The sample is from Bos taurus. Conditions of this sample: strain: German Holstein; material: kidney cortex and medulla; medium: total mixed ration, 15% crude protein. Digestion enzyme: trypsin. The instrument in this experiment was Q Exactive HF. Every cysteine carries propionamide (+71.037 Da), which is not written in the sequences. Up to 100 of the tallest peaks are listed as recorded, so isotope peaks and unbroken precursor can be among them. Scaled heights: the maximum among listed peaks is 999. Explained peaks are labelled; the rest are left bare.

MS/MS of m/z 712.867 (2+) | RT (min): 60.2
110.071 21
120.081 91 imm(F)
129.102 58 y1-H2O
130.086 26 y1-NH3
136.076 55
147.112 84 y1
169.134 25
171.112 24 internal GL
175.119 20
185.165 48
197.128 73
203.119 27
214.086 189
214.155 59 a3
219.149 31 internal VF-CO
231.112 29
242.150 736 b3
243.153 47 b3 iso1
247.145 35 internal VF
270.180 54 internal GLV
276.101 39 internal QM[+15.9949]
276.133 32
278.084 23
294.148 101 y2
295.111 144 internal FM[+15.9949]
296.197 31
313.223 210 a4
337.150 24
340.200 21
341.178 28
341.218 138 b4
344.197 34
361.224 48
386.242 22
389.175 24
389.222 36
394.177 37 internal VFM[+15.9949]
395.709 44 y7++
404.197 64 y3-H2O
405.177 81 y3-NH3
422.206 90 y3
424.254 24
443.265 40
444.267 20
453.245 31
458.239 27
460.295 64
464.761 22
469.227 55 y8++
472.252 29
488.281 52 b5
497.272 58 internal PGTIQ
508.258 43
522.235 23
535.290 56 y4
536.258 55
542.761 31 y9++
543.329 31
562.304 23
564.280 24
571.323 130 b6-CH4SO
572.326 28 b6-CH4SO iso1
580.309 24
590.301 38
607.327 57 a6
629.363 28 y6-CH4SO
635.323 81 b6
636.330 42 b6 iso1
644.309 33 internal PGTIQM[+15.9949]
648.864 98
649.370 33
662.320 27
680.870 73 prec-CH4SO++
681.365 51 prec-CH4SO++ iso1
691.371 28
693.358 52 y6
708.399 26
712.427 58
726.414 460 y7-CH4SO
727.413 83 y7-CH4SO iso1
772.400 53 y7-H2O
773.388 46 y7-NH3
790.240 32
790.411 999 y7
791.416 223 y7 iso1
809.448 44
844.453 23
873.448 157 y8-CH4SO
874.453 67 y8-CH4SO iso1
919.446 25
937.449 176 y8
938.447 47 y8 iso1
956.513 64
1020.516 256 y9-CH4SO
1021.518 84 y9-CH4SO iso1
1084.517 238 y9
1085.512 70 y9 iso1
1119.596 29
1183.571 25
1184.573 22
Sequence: AGLVFM[+15.9949]PGTIQM[+15.9949]K, very high
Chemical formula: C63H105N15O18S2
Intensity explained: 76%
Bond coverage: 9 of 12
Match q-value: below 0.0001
Precursor neutral mass: 1423.719 Da